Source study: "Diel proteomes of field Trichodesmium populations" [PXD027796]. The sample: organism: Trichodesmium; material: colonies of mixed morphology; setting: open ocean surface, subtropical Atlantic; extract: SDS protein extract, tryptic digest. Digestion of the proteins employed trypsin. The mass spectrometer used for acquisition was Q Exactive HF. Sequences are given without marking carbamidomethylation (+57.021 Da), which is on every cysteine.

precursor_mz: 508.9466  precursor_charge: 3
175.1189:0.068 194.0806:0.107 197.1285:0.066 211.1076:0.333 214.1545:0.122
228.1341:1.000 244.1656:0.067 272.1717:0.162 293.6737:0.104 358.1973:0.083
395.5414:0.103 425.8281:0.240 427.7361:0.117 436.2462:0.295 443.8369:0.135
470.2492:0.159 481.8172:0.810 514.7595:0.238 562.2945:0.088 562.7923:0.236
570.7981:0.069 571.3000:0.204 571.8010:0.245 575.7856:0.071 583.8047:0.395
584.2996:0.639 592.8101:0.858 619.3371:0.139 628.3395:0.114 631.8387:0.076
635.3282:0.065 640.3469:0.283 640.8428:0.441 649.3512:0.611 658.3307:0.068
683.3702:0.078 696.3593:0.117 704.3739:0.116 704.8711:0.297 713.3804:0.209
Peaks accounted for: {"b2": 228.1341, "y10 2+": 592.8101, "y10-NH3 2+": 584.2996, "y11 2+": 649.3512, "y11-NH3 2+": 640.8428, "y10-H2O 2+": 583.8047, "b2-NH3": 211.1076, "y12-NH3 2+": 704.8711, "y7 2+": 436.2462, "y11-H2O 2+": 640.3469, "y12 2+": 713.3804, "y2": 272.1717, "b8 2+": 470.2492, "y7-NH3 2+": 427.7361, "y12-H2O 2+": 704.3739, "y5 2+": 293.6737, "y10 3+": 395.5414, "y6 2+": 358.1973, "y1": 175.1189}
Candidate: VQLPTDRETGRPR, probability 99%
PTMs: none; Molecular formula: C63H109N23O21; Calculated monoisotopic mass: 1523.8168 Da; Precursor error: +0.7 ppm; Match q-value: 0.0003